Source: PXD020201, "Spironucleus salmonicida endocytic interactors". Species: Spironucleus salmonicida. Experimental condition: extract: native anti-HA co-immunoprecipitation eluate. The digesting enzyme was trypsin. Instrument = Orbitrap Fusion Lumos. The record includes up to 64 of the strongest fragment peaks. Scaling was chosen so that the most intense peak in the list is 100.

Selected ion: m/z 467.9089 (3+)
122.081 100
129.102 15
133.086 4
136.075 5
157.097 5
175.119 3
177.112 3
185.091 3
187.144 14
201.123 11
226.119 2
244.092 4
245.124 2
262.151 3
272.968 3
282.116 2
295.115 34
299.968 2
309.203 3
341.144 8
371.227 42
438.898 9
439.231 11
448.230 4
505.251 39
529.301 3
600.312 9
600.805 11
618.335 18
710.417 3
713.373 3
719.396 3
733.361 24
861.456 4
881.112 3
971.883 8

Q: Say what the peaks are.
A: y4 at 505.251 | y6 at 733.361 | y5 at 618.335 | y10-NH3^2 at 600.805 | y11^3 isotope at 439.231 | y11^3 at 438.898 | y10-H2O^2 at 600.312 | internal PQD at 341.144 | a2 at 157.097 | y7 at 861.456 | y3 at 448.230 | b2 at 185.091 | y2 at 262.151 | y1 at 175.119 | y2-NH3 at 245.124

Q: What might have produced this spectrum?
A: SPQDIKDIGWSR (prob. 99%)